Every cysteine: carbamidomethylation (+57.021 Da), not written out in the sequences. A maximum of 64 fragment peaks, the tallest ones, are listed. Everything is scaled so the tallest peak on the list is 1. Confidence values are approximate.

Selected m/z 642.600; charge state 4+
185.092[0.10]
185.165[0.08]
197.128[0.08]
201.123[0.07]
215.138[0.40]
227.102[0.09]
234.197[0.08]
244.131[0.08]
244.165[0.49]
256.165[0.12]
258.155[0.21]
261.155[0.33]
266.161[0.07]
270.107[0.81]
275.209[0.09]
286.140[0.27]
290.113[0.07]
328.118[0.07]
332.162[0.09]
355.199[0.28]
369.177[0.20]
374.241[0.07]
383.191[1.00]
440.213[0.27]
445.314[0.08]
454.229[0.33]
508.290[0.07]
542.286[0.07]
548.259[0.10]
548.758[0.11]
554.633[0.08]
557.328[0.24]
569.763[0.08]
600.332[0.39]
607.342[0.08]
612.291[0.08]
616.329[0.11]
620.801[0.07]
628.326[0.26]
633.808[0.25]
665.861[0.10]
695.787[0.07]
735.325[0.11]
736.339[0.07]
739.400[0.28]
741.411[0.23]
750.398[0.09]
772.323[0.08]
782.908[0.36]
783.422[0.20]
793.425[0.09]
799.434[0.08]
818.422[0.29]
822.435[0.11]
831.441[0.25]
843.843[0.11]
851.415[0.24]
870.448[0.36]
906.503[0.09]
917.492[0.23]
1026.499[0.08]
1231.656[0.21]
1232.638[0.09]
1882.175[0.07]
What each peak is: 275.209 y2; 445.314 y4; 818.422 y7; 917.492 y8; 1231.656 y11; 616.329 y11(2+); 665.861 y12(2+); 739.400 y13(2+); 782.908 y14(2+); 831.441 y15(2+); 554.633 y15(3+); 286.140 b2; 793.425 b6; 906.503 b7; 557.328 y5-17; 822.435 y15-18(2+); 332.162 int(PSF); 508.290 int(LHKE)
Candidate: (carb)-ELLHKELPSFVGEKVDEEGLKK 99%
Mods: carbamylation on the N-terminus
Elemental formula: C115H187N29O37
Share of listed intensity explained: 26%
Organism: Homo sapiens
Observed mass: 2566.371 Da

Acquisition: The origin of the sample is Homo sapiens. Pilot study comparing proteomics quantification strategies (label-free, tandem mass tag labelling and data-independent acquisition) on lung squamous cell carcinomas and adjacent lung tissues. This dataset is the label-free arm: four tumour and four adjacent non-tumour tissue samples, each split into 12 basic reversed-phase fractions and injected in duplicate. Sample details: material: lung tissue; clinical group: lung squamous cell carcinoma tumor; method: label-free LC-MS/MS, Q Exactive, basic reversed-phase fractionation; fraction: bRPLC fraction 08. Protein cleavage by trypsin. The technique used to fragment the peptides was HCD.